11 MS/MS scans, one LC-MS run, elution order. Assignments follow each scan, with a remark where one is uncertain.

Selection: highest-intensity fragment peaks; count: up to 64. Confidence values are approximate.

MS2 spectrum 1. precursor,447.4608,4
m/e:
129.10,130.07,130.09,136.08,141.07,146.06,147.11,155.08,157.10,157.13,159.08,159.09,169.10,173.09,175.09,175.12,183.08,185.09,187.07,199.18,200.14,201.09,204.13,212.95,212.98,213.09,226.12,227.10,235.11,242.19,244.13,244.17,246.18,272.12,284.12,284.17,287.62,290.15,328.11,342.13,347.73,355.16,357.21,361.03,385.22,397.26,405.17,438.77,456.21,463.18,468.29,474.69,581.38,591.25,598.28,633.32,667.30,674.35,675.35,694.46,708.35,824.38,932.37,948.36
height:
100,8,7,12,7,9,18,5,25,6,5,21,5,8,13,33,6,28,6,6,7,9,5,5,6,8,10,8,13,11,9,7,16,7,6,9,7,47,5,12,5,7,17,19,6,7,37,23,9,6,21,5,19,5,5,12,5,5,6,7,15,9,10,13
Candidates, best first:
1. IKDPDAAKP[Oxidation]EDWDDR (weak)
2. IKDPDAAKPEDW[Oxidation]DDR (very weak)
Peak assignments, assuming the first: y2 at 290.15 | y3 at 405.17 | y1 at 175.12 | immonium W at 159.09 | b3 at 357.21 | y7 at 948.36 | b2 at 242.19 | internal-KDPD at 456.21 | y4-NH3++ at 287.62 | internal-PDAA at 355.16 | internal-PDA at 284.12 | y4 at 591.25 | internal-DPD at 328.11 | y7++ at 474.69

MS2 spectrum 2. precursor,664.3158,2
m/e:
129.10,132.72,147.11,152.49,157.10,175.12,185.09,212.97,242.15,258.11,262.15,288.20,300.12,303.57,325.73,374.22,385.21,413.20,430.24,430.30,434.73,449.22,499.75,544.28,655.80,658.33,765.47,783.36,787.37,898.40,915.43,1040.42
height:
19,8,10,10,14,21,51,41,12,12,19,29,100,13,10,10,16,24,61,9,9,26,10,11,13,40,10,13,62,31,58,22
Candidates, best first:
1. [Formyl]-GVDLQENNPASR (strong)
Share of listed intensity explained: 66%
Order not fixed by the main ion series: G1-V2, P9-A10
Peak assignments: b3 at 300.12 | y7 at 787.37 | y4 at 430.24 | y8 at 915.43 | b2 at 185.09 | y6 at 658.33 | y8-H2O++ at 449.22 | b4 at 413.20 | y1 at 175.12 | y2 at 262.15 | a4 at 385.21 | a2 at 157.10 | p-NH3++ at 655.80 | internal-QE at 258.11 | y5 at 544.28

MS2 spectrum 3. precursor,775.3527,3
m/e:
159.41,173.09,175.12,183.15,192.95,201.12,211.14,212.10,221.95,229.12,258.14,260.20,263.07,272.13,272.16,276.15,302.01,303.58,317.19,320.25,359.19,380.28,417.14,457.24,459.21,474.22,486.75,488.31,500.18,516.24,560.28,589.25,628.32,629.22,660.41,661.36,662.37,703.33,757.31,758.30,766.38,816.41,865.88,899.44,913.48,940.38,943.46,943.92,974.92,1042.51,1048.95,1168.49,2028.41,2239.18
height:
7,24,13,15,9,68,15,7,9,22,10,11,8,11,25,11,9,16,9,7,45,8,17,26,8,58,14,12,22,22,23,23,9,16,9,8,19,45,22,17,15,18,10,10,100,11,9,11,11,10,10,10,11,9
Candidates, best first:
1. DIFAM[Oxidation]DDKSENEPIE[Methyl]NEAAR (strong)
Share of listed intensity explained: 39%
Order not fixed by the main ion series: D1-I2, A4-M5, D6-E10, N16-E17
Peak assignments: y8 at 913.48 | a2 at 201.12 | y6 at 703.33 | y8++ at 457.24 | y5 at 560.28 | b2 at 229.12 | y7 at 816.41 | y1 at 175.12 | y5-NH3++ at 272.13 | y17++ at 974.92 | y9 at 1042.51 | y15++ at 865.88 | b10 at 1168.49 | y3 at 317.19

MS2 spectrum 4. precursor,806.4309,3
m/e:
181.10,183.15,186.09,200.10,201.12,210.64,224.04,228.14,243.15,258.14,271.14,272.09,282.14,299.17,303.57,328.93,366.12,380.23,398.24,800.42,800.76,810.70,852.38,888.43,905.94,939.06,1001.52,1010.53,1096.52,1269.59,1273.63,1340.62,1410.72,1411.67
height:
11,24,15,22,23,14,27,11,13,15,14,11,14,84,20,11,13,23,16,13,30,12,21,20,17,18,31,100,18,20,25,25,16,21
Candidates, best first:
1. QGLVPLVNSVHGSQLGNAE[Methyl]DLQK (very weak)
Peak assignments: y19++ at 1010.53 | b3 at 299.17 | y9 at 1001.52 | p-NH3+++ at 800.76 | y12 at 1273.63 | b4-H2O at 380.23 | y8 at 888.43 | b4 at 398.24 | y13 at 1410.72 | b2 at 186.09 | y2-NH3 at 258.14 | b3-NH3 at 282.14 | p-H2O+++ at 800.42

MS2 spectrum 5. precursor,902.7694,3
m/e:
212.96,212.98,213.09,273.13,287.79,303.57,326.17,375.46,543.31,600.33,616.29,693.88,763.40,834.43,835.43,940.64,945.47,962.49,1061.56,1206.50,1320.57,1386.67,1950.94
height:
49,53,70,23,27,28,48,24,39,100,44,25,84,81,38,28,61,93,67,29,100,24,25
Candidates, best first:
1. MAYIHPASGDYNPDLVQAYGPGLEK (strong)
Share of listed intensity explained: 70%
Order not fixed by the main ion series: M1-H5, P6-Y11, P13-L15, P21-K25
Peak assignments: y6 at 600.33 | b12 at 1320.57 | y9 at 962.49 | y7 at 763.40 | y8 at 834.43 | internal-PD at 213.09 | y10 at 1061.56 | y9-NH3 at 945.47 | internal-PDL at 326.17 | b5 at 616.29 | y5 at 543.31 | b11 at 1206.50

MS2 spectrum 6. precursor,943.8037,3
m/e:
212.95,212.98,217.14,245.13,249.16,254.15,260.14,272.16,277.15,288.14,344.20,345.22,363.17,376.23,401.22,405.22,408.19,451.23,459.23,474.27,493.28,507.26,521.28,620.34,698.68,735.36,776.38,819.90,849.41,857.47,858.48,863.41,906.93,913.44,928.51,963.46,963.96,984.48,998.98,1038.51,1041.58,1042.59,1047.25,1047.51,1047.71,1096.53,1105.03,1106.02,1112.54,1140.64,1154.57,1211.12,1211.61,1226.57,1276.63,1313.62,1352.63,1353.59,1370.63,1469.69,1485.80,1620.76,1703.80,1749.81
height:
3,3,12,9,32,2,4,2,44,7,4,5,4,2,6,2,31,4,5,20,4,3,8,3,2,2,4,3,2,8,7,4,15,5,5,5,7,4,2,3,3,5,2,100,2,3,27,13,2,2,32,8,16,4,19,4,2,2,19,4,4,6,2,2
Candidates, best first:
1. YIMIVDPAISSSGPAGTYRPYDEGLR at M+1 (very strong)
Share of listed intensity explained: 72%
Order not fixed by the main ion series: Y1-I2, G13-R19, P20-D22, G24-R26
Peak assignments: y20++ at 1047.51 | b2 at 277.15 | y22++ at 1154.57 | a2 at 249.16 | b3 at 408.19 | y21++ at 1105.03 | y4 at 474.27 | y24++ at 1276.63 | y17++ at 906.93 | internal-IM-CO at 217.14 | internal-IM at 245.13 | y23++ at 1211.12 | b4 at 521.28 | y18++ M+1 at 963.96 | y15-H2O at 1620.76 | internal-MIVD at 459.23 | y3 at 345.22 | y18++ at 963.46 | internal-MIV at 344.20 | y14++ at 776.38 | y16++ at 863.41 | a4 at 493.28 | y15++ at 819.90 | b5 at 620.34 | y21-NH3++ at 1096.53 | y20-H2O++ at 1038.51 | y19++ at 998.98 | y7 at 849.41

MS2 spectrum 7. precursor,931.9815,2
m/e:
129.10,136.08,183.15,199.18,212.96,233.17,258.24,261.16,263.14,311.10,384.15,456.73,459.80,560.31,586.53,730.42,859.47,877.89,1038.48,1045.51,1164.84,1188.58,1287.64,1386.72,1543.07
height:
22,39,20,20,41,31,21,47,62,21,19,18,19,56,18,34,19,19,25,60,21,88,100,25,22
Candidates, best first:
1. IFSEVVE[Methyl]DAEAVSAVQR (strong)
Share of listed intensity explained: 53%
Order not fixed by the main ion series: I1-F2, S3-E4, D8-A9, A11-V12, S13-R17
Peak assignments: y12 at 1287.64 | y11 at 1188.58 | y10 at 1045.51 | y5 at 560.31 | b2 at 261.16 | y7 at 730.42 | a2 at 233.17 | y13 at 1386.72 | y8 at 859.47

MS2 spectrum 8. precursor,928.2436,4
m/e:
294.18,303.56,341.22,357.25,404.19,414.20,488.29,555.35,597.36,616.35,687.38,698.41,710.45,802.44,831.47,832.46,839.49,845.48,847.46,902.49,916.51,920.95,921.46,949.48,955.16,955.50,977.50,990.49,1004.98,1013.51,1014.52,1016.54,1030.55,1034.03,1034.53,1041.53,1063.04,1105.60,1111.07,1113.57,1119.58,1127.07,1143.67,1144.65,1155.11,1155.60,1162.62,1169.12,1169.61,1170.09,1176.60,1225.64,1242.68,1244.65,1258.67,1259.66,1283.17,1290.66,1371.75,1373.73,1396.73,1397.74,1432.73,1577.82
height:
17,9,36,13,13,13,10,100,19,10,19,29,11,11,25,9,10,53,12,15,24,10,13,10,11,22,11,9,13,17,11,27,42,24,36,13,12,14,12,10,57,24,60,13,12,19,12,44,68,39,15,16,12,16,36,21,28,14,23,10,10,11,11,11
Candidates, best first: unidentified

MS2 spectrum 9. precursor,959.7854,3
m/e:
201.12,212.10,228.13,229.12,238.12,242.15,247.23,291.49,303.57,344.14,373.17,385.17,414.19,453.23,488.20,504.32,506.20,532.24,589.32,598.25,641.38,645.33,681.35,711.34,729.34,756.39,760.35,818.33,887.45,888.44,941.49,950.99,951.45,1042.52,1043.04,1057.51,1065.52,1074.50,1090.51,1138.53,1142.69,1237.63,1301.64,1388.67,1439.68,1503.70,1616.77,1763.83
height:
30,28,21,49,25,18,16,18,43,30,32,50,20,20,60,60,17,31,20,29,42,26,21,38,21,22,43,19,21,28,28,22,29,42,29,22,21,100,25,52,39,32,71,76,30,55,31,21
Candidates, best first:
1. LDDSGIGAPSAEFLDSPVM[Oxidation]AMDHPFLK at M+1 (strong)
2. LDDSGIGAPSAEFLDSPVMAM[Oxidation]DHPFLK at M+1 (very weak)
Share of listed intensity explained: 63%
Order not fixed by the main ion series: L1-D2, S4-G5, G7-A8, P9-E12, P17-A20, M21-D22, P24-K27
Peak assignments, assuming the first: y19++ at 1074.50 | y12 at 1388.67 | y11 at 1301.64 | b5 at 488.20 | y4 at 504.32 | y13 at 1503.70 | y21++ at 1138.53 | internal-PSAE at 385.17 | b2 at 229.12 | y5 at 641.38 | y19-CH4SO++ at 1042.52 | b8-H2O at 711.34 | internal-DSGI at 373.17 | y11-CH4SO at 1237.63 | y14 at 1616.77 | internal-PSAEF at 532.24 | a2 at 201.12 | b3 at 344.14 | internal-PSAEFL at 645.33 | y15 at 1763.83 | b8 at 729.34 | internal-GIG at 228.13 | y19-H2O++ at 1065.52 | y7 at 887.45 | internal-IGA at 242.15

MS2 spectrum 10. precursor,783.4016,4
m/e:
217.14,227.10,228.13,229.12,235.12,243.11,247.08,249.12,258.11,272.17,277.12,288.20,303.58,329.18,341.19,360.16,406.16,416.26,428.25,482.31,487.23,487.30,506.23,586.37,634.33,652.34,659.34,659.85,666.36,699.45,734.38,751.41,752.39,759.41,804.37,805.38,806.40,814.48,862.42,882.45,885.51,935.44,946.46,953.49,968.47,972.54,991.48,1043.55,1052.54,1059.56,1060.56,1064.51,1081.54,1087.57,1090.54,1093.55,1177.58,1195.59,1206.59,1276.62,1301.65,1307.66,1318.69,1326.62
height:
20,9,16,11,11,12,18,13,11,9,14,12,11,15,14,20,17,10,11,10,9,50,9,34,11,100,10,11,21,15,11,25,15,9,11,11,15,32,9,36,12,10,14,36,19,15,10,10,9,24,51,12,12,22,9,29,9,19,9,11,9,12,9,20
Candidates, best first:
1. TVQVVPHITDAVQEWVMNQAMVPVDGHK at M+2 (strong)
Share of listed intensity explained: 34%
Order not fixed by the main ion series: T1-Q3, P6-E14, W15-V16, P23-D25, G26-K28
Peak assignments: y6 at 652.34 | y8 at 882.45 | y9 at 953.49 | y7 at 751.41 | y12 at 1326.62 | y11 at 1195.59 | y14++ at 806.40 | b3 at 329.18 | y3 at 341.19 | y10 at 1081.54 | y10-NH3 at 1064.51 | b4 at 428.25 | y7-NH3 at 734.38 | y6-H2O at 634.33 | y11-H2O at 1177.58 | b14++ at 759.41 | internal-PVDGH at 506.23 | y23++ at 1301.65

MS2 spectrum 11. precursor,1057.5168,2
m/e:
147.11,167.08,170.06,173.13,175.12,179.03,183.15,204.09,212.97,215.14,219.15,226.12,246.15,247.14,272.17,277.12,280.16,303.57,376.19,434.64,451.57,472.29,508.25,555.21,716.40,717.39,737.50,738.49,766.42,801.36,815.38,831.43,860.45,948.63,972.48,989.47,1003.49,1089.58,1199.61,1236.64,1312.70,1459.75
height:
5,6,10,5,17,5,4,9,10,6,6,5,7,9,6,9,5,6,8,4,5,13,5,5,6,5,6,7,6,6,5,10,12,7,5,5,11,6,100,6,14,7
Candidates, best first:
1. VFEYDFLPVGDMLDSLPR at M+1 (very strong)
Share of listed intensity explained: 52%
Order not fixed by the main ion series: V1-F2, Y4-D5, P8-V9, G10-D14, S15-L16
Peak assignments: y11 at 1199.61 | y1 at 175.12 | y12 at 1312.70 | y4 at 472.29 | y9 at 1003.49 | b2 at 247.14 | internal-FE at 277.12 | b3 at 376.19 | y13 at 1459.75 | a2 at 219.15 | y2 at 272.17 | internal-FEYD at 555.21

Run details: The specimen is from Bos taurus. The sample: strain: German Holstein; material: kidney cortex and medulla; medium: total mixed ration, 15% crude protein. Digestion enzyme: trypsin. The mass spectrometer was Q Exactive HF.